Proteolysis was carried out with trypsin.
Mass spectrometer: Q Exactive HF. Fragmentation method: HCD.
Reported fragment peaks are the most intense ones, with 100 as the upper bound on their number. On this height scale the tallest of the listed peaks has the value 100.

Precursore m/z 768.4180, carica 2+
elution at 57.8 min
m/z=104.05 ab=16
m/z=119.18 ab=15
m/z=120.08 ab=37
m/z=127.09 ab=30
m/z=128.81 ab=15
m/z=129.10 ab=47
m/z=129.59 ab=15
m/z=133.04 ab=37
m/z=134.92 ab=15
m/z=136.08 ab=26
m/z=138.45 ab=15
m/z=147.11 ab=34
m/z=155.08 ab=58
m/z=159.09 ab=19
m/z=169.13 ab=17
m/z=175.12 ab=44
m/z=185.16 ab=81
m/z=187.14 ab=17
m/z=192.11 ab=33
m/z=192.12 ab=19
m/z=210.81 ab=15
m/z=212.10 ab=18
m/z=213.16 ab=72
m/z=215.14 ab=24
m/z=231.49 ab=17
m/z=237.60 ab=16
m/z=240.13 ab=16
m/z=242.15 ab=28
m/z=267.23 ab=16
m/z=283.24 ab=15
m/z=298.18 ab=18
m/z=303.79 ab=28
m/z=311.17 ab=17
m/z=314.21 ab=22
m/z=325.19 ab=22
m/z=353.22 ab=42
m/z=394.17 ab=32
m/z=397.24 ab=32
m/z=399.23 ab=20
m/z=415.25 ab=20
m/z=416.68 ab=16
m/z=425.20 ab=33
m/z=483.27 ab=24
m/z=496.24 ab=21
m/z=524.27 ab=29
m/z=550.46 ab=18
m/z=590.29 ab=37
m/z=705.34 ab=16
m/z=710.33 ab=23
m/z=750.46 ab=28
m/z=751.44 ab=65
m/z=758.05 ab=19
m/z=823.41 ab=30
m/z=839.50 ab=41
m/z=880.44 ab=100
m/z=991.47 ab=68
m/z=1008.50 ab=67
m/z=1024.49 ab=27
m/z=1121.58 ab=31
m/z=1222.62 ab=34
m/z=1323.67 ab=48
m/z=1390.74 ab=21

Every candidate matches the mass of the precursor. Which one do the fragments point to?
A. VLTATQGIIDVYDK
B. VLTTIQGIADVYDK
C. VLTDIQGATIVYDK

Option B, VLTTIQGIADVYDK. Matches (b and y ions) = 7 for A, 13 for B and 7 for C.

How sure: 99%
Labelled peaks: 147.11 = y1+, 425.20 = y3+, 524.27 = y4+, 710.33 = y6+, 823.41 = y7+, 880.44 = y8+, 1008.50 = y9+, 1121.58 = y10+, 1222.62 = y11+, 1323.67 = y12+, 213.16 = b2+, 314.21 = b3+, 415.25 = b4+, 129.10 = y1-H2O+, 991.47 = y9-NH3+, 496.24 = y9-NH3++, 397.24 = b4-H2O+, 185.16 = a2+, 187.14 = int(LT-CO), 215.14 = int(LT), 242.15 = int(IQ), 136.08 = Y immonium